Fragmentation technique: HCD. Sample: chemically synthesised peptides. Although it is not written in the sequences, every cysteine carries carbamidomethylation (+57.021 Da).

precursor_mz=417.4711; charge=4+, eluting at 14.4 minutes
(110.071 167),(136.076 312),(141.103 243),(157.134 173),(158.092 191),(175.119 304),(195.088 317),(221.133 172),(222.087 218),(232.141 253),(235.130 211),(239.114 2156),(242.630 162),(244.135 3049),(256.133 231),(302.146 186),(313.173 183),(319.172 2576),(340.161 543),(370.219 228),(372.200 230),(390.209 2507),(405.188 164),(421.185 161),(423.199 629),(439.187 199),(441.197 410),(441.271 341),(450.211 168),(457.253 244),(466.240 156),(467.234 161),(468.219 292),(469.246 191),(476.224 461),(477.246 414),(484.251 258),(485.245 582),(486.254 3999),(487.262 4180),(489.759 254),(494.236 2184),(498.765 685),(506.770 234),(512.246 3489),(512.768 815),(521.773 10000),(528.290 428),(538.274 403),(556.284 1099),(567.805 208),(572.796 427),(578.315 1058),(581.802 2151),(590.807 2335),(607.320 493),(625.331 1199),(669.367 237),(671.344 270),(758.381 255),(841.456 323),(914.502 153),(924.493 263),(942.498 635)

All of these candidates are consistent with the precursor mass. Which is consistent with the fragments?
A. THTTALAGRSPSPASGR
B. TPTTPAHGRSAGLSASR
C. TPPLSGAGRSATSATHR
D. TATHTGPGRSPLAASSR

THTTALAGRSPSPASGR, listed as A.

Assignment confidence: 0.99
Explained peaks:
immonium H	110.071
y1-NH3	158.092
y1	175.119
y2	232.141
y5-H2O^2	235.130
b2	239.114
y5^2	244.135
y3-NH3	302.146
y3	319.172
b3	340.161
y4-H2O	372.200
y4	390.209
b4-H2O	423.199
y5-H2O	469.246
y10-H2O^2	477.246
a5	484.251
y10^2	486.254
y5	487.262
b10-H2O^2	489.759
b5-H2O	494.236
b10^2	498.765
b5	512.246
y11-H2O^2	512.768
y11^2	521.773
y6-H2O	556.284
y12^2	578.315
b12-H2O^2	581.802
b12^2	590.807
b6-H2O	607.320
b6	625.331
y7	671.344
y8	758.381